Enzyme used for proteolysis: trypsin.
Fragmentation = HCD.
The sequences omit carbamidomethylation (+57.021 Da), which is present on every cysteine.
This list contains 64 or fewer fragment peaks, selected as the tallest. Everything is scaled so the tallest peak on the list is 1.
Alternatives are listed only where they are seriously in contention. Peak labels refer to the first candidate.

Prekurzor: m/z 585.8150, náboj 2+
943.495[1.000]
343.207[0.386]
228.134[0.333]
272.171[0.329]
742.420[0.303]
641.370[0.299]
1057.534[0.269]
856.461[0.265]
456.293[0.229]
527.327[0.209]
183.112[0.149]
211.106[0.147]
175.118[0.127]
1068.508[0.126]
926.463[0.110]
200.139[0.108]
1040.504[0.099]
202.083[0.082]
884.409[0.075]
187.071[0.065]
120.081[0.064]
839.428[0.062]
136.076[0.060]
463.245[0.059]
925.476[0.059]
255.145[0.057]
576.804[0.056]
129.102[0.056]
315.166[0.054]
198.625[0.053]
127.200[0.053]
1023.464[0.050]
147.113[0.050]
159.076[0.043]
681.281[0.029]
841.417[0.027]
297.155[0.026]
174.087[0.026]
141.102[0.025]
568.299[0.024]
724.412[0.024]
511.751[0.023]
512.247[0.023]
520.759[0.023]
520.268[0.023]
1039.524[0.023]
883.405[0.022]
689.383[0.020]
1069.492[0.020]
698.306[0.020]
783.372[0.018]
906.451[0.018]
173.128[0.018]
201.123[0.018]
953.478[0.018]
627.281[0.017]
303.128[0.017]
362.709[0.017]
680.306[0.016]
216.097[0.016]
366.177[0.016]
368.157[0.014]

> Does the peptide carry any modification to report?
None.

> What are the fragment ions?
y1 +R: 175.118
y2 +P: 272.171
y3 +A: 343.207
y4 +L: 456.293
y5 +A: 527.327
y6 +N: 641.370
y7 +T: 742.420
y8 +N: 856.461
y9 +S: 943.495
y10 +N: 1057.534
b2 +IN: 228.134
b3 +S: 315.166
y2-NH3: 255.145
y7-H2O: 724.412
y7-H2O^2: 362.709
y8-NH3: 839.428
y9-H2O: 925.476
y9-NH3: 926.463
y9-H2O^2: 463.245
y10-H2O: 1039.524
y10-NH3: 1040.504
y10-H2O^2: 520.268
y10-NH3^2: 520.759
b2-NH3: 211.106
b3-H2O: 297.155
b5-H2O: 512.247
b7-NH3: 698.306
a2: 200.139
parent-H2O^2: 576.804
internal NS-CO: 174.087
internal NS: 202.083
internal NT: 216.097
internal SNT: 303.128

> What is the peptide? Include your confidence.
INSNTNALAPR
ID confidence: secure, 99%

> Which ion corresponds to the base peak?
The ion y9 gives the peak at m/z 943.495; it corresponds to the last 9 residues (SNTNALAPR), charge 1+.

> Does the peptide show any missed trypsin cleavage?
There are none.